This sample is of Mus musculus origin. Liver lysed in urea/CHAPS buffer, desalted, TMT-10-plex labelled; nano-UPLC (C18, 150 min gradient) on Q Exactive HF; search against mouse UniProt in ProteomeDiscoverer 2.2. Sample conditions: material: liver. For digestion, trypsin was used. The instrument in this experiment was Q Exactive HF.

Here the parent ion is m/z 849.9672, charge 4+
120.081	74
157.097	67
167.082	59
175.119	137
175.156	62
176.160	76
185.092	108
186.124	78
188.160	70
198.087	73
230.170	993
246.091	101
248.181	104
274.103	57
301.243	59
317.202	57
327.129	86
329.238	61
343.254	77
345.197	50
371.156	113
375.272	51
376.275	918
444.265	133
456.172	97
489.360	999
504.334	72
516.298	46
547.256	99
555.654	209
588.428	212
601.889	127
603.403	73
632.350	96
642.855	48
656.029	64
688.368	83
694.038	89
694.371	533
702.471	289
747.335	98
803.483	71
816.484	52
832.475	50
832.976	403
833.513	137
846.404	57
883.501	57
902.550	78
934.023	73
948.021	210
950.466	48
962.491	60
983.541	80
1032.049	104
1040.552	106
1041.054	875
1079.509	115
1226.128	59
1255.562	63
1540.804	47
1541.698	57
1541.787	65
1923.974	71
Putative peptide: [+229.1629]-EK[+229.1629]EK[+229.1629]PSYDTEADPSEGLMNVLK[+229.1629] - firm
Modifications: a TMT 6/10/11-plex tag on the N-terminus, a TMT 6/10/11-plex tag on K2, a TMT 6/10/11-plex tag on K4 and a TMT 6/10/11-plex tag on K22 | Molecular formula: C138[13C]16H250N30[15N]4O48S | Matched intensity: 70% | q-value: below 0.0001 | Source protein: Calcyclin-binding protein (Cacybp, Q9CXW3)
Peak annotations:
ion	m/z
y1	376.275
y2	489.360
y3	588.428
y4	702.471
y5	833.513
b4^2+	601.889
b8^2+	832.976
b8^3+	555.654
b9^2+	883.501
b10^2+	948.021
b10^3+	632.350
b11^2+	983.541
b11^3+	656.029
b12^2+	1041.054
b12^3+	694.371
b16^2+	1226.128
y5-17	816.484
b12-18^2+	1032.049
int PS-28	157.097
int PS-18	167.082
int PS	185.092
int MN	246.091
int SEG	274.103
int ADPS	371.156
tag ion	230.170